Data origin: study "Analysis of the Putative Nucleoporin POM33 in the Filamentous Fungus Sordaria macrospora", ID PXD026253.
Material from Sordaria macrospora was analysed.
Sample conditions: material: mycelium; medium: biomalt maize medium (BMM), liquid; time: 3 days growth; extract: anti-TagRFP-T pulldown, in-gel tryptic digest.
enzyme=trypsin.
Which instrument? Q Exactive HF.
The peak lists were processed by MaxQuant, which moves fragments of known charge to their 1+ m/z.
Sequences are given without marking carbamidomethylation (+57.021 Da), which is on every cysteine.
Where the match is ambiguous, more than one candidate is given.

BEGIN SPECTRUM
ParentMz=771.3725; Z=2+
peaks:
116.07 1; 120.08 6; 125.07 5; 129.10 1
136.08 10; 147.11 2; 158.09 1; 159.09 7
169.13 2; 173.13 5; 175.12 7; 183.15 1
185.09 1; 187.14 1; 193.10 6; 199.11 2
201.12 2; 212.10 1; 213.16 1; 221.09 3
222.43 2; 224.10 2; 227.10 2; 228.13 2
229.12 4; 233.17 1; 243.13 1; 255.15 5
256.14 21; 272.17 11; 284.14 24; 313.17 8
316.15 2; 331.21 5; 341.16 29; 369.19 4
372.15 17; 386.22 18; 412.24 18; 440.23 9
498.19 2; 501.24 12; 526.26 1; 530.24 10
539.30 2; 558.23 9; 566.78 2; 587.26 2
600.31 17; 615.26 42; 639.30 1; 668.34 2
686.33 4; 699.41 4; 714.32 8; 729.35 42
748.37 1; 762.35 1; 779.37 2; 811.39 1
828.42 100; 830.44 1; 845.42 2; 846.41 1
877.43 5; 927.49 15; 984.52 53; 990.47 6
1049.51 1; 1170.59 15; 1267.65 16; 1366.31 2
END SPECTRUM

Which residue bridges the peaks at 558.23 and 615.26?
The gap comes to 57.03. The residue that fits is glycine (G), residue mass 57.02.

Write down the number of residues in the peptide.
13 amino acid residues.

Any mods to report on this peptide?
Yes, namely cyclisation to pyroglutamate on the N-terminus.

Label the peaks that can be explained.
mz,ion
828.42,y7
984.52,y9
615.26,b5
729.35,y6
341.16,PWG internal
284.14,PW internal
256.14,PW-CO internal
386.22,y3
372.15,b3
600.31,y5
1267.65,y11
1170.59,y10
927.49,y8
501.24,y4
272.17,y2
136.08,imm Y
530.24,a4
558.23,b4
440.23,PWGV internal
714.32,b6
175.12,y1
159.09,imm W
255.15,y2-NH3
229.12,VE internal
369.19,y3-NH3
686.33,a6
587.26,a5
201.12,VE-CO internal
668.34,PWGVVE internal
539.30,PWGVV internal
811.39,y7-NH3
212.10,NP internal
158.09,y1-NH3

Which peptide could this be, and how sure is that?
(pyro)-QYPWGVVEVDNPR (prob. 0.99)

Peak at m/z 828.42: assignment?
m/z: 828.42 | Ion: y7 | Description: the last 7 residues (VEVDNPR), charge 1+

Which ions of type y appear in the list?
y1, y2, y3, y4, y5, y6, y7, y8, y9, y10 and y11.